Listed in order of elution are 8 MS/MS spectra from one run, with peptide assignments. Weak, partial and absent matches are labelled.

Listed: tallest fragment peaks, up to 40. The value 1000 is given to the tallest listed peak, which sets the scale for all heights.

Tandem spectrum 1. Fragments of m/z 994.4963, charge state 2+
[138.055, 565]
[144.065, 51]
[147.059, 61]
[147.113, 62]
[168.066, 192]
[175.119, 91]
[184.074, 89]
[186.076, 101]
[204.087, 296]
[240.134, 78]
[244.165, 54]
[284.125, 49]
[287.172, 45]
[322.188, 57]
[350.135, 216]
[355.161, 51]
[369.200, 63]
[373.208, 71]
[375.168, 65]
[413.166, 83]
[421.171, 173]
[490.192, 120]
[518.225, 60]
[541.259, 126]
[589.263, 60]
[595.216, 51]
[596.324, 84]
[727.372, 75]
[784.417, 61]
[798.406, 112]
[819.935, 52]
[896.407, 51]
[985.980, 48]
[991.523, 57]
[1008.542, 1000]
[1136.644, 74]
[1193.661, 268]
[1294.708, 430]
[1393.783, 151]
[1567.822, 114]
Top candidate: DAYAC[Propionamide]VTGKPIAMGGIHGR, probable, 90%
Share of listed intensity explained: 59%
Residues whose order the peaks leave open: D1-Y3, P10-I11, G14-I16, H17-G18
Matched peaks: 175.119 is y1 | 369.200 is y3 | 596.324 is y6 | 727.372 is y7 | 798.406 is y8 | 1008.542 is y10 | 1136.644 is y11 | 1193.661 is y12 | 1294.708 is y13 | 1393.783 is y14 | 1567.822 is y15 | 784.417 is y15++ | 819.935 is y16++ | 350.135 is b3 | 421.171 is b4 | 595.216 is b5 | 991.523 is y10-NH3 | 985.980 is precursor-NH3++ | 287.172 is int(TGK) | 375.168 is int(C[Propionamide]VT)

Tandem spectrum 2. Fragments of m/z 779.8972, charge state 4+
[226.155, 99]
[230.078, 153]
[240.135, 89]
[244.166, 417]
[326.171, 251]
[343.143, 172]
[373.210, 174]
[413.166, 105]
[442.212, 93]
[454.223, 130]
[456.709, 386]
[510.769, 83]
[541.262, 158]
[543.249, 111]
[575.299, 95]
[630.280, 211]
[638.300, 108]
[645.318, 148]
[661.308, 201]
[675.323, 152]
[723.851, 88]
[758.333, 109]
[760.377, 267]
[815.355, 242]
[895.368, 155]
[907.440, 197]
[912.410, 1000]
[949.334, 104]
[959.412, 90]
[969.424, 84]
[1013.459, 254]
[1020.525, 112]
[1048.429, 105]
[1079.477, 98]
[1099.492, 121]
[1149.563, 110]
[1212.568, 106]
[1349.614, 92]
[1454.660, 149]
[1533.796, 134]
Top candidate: ALSDHHVFLEGTLLKPNMVTPGQSC[Carbamidomethyl]AHR isolated at M+1, probable, 90%
Share of listed intensity explained: 70%
Residues whose order the peaks leave open: A1-H6, G11-L14, P16-V19, C25-R28
Matched peaks: 543.249 is y4 | 630.280 is y5 | 758.333 is y6 | 815.355 is y7 | 912.410 is y8 | 456.709 is y8++ | 1013.459 is y9 | 1454.660 is y13 | 661.308 is b6 | 760.377 is b7 | 907.440 is b8 | 454.223 is b8++ | 1020.525 is b9 | 510.769 is b9++ | 1149.563 is b10 | 575.299 is b10++ | 1533.796 is b14 | 895.368 is y8-NH3 | 645.318 is b12-H2O++ | 244.166 is a3 | 226.155 is int(KP) | 343.143 is int(PNM) | 442.212 is int(PNMV)

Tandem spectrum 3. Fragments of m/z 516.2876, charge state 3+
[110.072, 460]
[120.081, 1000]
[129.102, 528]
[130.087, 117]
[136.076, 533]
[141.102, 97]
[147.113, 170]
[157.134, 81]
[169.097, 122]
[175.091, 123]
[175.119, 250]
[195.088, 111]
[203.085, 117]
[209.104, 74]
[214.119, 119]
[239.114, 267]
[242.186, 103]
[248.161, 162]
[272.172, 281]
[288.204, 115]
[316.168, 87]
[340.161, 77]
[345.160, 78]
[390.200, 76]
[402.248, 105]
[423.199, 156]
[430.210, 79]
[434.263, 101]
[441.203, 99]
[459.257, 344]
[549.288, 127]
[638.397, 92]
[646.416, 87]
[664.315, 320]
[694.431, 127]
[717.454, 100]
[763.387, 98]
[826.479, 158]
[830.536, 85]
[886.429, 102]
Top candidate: LKIPAFNVN[Deamidated]DSVTK, confident, 99%
Share of listed intensity explained: 39%
Residues whose order the peaks leave open: L1-K2, I3-N7, S11-V12
Matched peaks: 147.113 is y1 | 248.161 is y2 | 434.263 is y4 | 549.288 is y5 | 664.315 is y6 | 763.387 is y7 | 242.186 is b2 | 129.102 is y1-H2O | 130.087 is y1-NH3 | 430.210 is y8-H2O++ | 316.168 is int(PAF) | 120.081 is imm(F)

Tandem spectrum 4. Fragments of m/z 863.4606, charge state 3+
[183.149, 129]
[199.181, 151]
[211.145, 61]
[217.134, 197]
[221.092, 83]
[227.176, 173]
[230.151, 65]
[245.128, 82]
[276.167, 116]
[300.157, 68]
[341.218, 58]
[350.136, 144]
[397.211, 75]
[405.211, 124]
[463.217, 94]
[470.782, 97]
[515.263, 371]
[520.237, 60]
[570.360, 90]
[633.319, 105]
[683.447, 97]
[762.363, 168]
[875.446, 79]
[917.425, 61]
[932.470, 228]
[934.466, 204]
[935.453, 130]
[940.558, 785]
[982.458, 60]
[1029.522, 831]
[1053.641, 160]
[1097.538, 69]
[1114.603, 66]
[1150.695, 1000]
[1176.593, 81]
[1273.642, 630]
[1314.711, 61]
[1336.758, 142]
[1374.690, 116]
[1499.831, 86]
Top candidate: TKNILIASGSEVTPFPGIEIDETR isolated at M+1, confident, 99%
Share of listed intensity explained: 55%
Residues whose order the peaks leave open: T1-K2, N3-L5, A7-E11, T23-R24
Matched peaks: 276.167 is y2 | 405.211 is y3 | 520.237 is y4 | 633.319 is y5 | 762.363 is y6 | 875.446 is y7 | 932.470 is y8 | 1029.522 is y9 | 515.263 is y9++ | 1176.593 is y10 | 1273.642 is y11 | 1374.690 is y12 | 230.151 is b2 | 570.360 is b5 | 683.447 is b6 | 1114.603 is b11 | 1314.711 is b13 | 199.181 is int(IL-CO) | 217.134 is int(PF-CO) | 227.176 is int(IL) | 245.128 is int(PF) | 300.157 is int(GIE) | 341.218 is int(NIL) | 397.211 is int(PGIE)

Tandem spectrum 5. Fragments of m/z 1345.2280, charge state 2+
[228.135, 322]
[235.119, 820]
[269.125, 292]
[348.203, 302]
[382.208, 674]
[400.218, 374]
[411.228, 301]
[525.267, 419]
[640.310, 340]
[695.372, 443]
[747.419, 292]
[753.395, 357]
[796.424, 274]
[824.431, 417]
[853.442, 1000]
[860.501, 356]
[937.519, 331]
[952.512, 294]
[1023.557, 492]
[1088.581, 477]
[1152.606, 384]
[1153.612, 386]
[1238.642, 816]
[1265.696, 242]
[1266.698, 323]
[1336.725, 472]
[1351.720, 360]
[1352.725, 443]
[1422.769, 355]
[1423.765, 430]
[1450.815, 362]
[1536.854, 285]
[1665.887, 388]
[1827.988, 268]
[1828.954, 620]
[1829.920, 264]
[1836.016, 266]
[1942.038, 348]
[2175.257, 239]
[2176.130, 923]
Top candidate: INATLPHLYELALGGTAVGTGLNTYK isolated at M+2, confident, 99%
Share of listed intensity explained: 72%
Residues whose order the peaks leave open: I1-N2, A3-T4, L5-H7, G14-A17, G21-L22, T24-K26
Matched peaks: 411.228 is y3 | 525.267 is y4 | 695.372 is y6 | 796.424 is y7 | 853.442 is y8 | 952.512 is y9 | 1238.642 is y13 | 1351.720 is y14 | 1422.769 is y15 | 228.135 is b2 | 400.218 is b4 | 747.419 is b7 | 860.501 is b8 | 1023.557 is b9 | 1152.606 is b10 | 1265.696 is b11 | 1336.725 is b12 | 382.208 is b4-H2O | 824.431 is b16-NH3++ | 937.519 is b19-H2O++ | 235.119 is int(PH) | 348.203 is int(LPH) | 640.310 is int(PHLYE) | 753.395 is int(PHLYEL) | 1153.612 is b10 isotope | 1266.698 is b11 isotope | 1352.725 is y14 isotope | 1423.765 is y15 isotope

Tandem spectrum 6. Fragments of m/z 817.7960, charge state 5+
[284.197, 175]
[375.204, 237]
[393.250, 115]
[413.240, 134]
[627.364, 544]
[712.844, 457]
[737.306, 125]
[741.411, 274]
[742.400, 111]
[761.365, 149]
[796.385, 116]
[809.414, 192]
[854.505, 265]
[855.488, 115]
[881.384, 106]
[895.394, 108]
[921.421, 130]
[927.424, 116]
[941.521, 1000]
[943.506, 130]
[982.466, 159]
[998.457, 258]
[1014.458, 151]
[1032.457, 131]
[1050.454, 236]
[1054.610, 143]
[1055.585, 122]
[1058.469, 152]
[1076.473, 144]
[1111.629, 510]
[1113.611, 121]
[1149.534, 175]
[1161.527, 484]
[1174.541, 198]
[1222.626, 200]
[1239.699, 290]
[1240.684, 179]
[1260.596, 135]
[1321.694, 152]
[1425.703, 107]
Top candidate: GIIEYTEDEVVSTDFTSNSHSSIFDAGAGISLNPHFVK isolated at M+1, likely, 80%; or GIIEYTEDEVVSTDFTSN[Deamidated]SHSSIFDAGAGISLNPHFVK, unlikely, 10%
Matched peaks, taking the likeliest candidate: 393.250 is y3 | 627.364 is y5 | 741.411 is y6 | 854.505 is y7 | 941.521 is y8 | 1054.610 is y9 | 1111.629 is y10 | 1239.699 is y12 | 284.197 is b3 | 413.240 is b4 | 921.421 is b8 | 1050.454 is b9 | 1149.534 is b10 | 1032.457 is b9-H2O

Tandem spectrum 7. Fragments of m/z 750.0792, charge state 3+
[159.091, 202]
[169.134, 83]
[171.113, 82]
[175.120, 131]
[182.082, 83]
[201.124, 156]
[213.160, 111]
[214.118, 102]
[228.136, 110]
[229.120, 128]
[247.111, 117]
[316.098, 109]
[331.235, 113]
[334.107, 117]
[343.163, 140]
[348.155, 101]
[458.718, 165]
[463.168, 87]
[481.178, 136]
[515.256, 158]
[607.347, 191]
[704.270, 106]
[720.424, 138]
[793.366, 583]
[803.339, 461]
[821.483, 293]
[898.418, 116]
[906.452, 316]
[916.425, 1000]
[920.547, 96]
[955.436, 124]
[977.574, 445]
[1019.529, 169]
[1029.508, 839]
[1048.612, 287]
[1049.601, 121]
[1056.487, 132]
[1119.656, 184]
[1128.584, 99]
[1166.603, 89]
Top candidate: KSDEDEVLIVAAGVTLFEAIK isolated at M+1, confident, 99%
Share of listed intensity explained: 65%
Residues whose order the peaks leave open: K1-E6, F17-E18, A19-K21
Matched peaks: 331.235 is y3 | 607.347 is y5 | 720.424 is y6 | 821.483 is y7 | 920.547 is y8 | 977.574 is y9 | 1048.612 is y10 | 1119.656 is y11 | 704.270 is b6 | 803.339 is b7 | 916.425 is b8 | 458.718 is b8++ | 1029.508 is b9 | 515.256 is b9++ | 1128.584 is b10 | 898.418 is b8-H2O | 171.113 is int(VA) | 201.124 is int(VT) | 213.160 is int(VL) | 228.136 is int(AGV) | 229.120 is int(EV) | 348.155 is int(FEA)

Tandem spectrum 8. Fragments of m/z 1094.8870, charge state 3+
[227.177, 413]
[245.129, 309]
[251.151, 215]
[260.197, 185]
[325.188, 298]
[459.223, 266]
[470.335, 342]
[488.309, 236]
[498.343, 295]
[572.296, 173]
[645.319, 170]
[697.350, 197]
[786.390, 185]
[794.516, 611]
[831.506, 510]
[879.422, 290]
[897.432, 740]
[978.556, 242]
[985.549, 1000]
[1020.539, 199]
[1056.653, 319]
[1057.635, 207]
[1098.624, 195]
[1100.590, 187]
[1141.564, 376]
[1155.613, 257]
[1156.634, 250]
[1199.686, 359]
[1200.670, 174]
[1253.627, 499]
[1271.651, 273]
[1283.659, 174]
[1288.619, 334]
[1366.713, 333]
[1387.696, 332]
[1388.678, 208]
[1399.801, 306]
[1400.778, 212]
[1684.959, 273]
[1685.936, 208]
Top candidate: HLIETSSEPFFVLNSDVIC[Carbamidomethyl]DFPFVDIIK isolated at M+1, likely, 80%; or HLIETSSEPFFVLN[Deamidated]SDVIC[Carbamidomethyl]DFPFVDIIK, unlikely, 10%
Matched peaks, taking the likeliest candidate: 260.197 is y2 | 488.309 is y4 | 831.506 is y7 | 1253.627 is y10 | 1366.713 is y11 | 251.151 is b2 | 897.432 is b8 | 1141.564 is b10 | 1288.619 is b11 | 1387.696 is b12 | 879.422 is b8-H2O | 1388.678 is b24-H2O++ | 459.223 is int(PFVD)

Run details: Sample: Trichuris suis. SDS-PAGE band excised, reduced, alkylated, in-gel trypsin digestion; nano-LC on Acclaim PepMap C18 (25 cm) with acetonitrile/formic acid gradient; Q Exactive HF Orbitrap, positive mode, top-10 HCD data-dependent acquisition. Protease for the digest: trypsin.